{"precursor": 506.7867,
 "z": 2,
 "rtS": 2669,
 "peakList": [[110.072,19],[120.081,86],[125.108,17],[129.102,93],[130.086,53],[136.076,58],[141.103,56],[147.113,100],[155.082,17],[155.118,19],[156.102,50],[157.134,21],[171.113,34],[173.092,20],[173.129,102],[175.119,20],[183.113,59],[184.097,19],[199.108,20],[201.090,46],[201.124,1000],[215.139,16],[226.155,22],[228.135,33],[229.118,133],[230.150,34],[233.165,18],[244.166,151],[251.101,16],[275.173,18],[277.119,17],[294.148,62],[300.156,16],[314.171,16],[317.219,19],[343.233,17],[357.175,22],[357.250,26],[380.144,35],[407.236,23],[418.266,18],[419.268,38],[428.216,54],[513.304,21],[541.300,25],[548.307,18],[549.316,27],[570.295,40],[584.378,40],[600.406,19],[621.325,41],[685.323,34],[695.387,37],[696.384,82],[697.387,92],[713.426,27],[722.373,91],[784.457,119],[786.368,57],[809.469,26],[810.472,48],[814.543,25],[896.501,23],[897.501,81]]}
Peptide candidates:
1. DIAELNLPK (0.99)
Modified residues: none; Formula: C45H77N11O15; Precursor mass error: -1.2 ppm; Explained intensity: 52%; Cleavages seen: 6 of 8; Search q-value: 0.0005; Neutral mass: 1011.559 Da; Residues the ladder does not order: D1-I2, L5-N6
Labelled peaks:
* 129.102 = y1-H2O
* 130.086 = y1-NH3
* 147.113 = y1
* 201.124 = a2
* 226.155 = y2-H2O
* 228.135 = internal LN
* 229.118 = b2
* 244.166 = y2
* 300.156 = b3
* 314.171 = internal IAE
* 357.175 = internal ELN
* 357.250 = y3
* 428.216 = internal AELN
* 584.378 = y5
* 713.426 = y6
* 784.457 = y7

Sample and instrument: The sample derives from Triticum aestivum. Experimental condition: material: protoplasts; genotype: transient expression of TaSGT1-GFP; treatment: bait TaSGT1-GFP; time: 16 h after transfection; extract: immunoprecipitation eluate. Proteolysis: trypsin. Fragmentation by HCD.